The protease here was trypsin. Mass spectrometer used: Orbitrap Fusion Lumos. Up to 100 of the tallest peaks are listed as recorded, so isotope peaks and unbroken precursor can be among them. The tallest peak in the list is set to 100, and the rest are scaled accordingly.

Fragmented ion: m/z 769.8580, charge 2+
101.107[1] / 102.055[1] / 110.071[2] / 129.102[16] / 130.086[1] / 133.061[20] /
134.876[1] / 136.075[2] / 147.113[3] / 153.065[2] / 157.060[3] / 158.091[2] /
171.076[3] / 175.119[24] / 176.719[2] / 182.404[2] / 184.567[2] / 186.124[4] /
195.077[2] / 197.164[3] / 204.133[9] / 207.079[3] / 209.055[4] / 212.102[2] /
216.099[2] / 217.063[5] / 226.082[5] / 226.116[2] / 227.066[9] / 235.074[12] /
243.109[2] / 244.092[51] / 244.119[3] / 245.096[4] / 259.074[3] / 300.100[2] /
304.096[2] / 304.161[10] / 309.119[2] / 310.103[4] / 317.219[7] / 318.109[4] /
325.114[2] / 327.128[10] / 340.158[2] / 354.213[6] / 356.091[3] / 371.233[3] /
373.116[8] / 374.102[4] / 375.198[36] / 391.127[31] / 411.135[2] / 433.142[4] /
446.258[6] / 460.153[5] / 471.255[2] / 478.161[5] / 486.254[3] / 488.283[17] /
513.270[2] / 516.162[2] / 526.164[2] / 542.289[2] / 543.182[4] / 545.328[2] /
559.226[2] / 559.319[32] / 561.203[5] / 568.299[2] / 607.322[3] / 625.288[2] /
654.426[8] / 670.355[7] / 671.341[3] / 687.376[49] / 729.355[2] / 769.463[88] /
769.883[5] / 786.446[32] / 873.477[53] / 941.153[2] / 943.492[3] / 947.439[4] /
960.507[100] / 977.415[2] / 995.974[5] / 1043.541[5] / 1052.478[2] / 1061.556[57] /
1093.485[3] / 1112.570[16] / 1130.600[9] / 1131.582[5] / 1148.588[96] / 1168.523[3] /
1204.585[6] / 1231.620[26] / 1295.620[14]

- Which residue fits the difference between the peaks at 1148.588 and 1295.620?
  Measured gap 147.032 versus residue mass 147.035: a match to methionine (M) with oxidation.

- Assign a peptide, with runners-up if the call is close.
  #1 DQM[Oxidation]STSSVQALAER [very high, 99%]

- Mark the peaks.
  175.119 y1, 304.161 y2, 375.198 y3, 488.283 y4, 559.319 y5, 687.376 y6, 786.446 y7, 873.477 y8, 960.507 y9, 1061.556 y10, 1148.588 y11, 1295.620 y12, 244.092 b2, 391.127 b3, 478.161 b4, 158.091 y1-NH3, 471.255 y4-NH3, 542.289 y5-NH3, 670.355 y6-NH3, 1043.541 y10-H2O, 1231.620 y12-CH4SO, 226.082 b2-H2O, 227.066 b2-NH3, 327.128 b3-CH4SO, 373.116 b3-H2O, 374.102 b3-NH3, 460.153 b4-H2O, 216.099 a2, 207.079 internal M[Oxidation]S-CO, 217.063 internal M[Oxidation]S-H2O, 235.074 internal M[Oxidation]S, 102.055 immonium E, 245.096 b2 isotope

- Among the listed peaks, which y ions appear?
  y1, y2, y3, y4, y5, y6, y7, y8, y9, y10, y11 and y12.